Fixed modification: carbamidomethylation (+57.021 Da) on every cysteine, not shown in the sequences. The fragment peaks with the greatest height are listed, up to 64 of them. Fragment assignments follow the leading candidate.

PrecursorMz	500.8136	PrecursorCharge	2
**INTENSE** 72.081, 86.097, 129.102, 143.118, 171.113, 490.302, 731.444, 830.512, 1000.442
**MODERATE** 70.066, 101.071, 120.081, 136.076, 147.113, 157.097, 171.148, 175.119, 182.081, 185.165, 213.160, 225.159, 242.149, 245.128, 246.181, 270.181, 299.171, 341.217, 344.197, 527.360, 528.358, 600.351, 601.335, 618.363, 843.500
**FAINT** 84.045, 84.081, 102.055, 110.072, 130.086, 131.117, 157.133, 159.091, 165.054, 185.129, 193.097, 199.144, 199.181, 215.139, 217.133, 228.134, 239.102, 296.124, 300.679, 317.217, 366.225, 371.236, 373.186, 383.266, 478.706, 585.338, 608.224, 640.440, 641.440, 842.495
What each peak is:
immonium P 70.066
immonium V 72.081
immonium Q-NH3 84.045
immonium K-NH3 84.081
immonium L/I 86.097
immonium Q 101.071
immonium F 120.081
y(1)-H2O 129.102
y(1)-NH3 130.086
a(2) 143.118
y(1) 147.113
b(2) 171.113
internal VV-CO 171.148
internal VL-CO 185.165
internal VV 199.144
internal VL 213.160
internal PF-CO 217.133
internal LQ 242.149
internal PF 245.128
y(2) 246.181
b(3) 270.181
internal VLQ 341.217
internal PFV 344.197
y(6)^2 366.225
internal QPF 373.186
b(4) 383.266
y(4) 490.302
y(5)-NH3 601.335
y(5) 618.363
y(6) 731.444
y(7) 830.512
Shortlist:
- AVVLQPFVK 0.99
Elemental formula: C49H81N11O11 | Calculated mass: 999.6117 Da | Bond coverage: 6 of 8 | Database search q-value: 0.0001 | Residues whose order the peaks leave open: A1-V2, P6-F7

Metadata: Sample source (organism): Arabidopsis thaliana. Experimental condition: strain: Col-0; material: root; treatment: biotin 150 µM, 1 h; extract: streptavidin pull-down of biotinylated proteins. Digestion protease: trypsin. What were the spectra measured on? Q Exactive HF. The peak lists were processed by MaxQuant, which moves fragments of known charge to their 1+ m/z.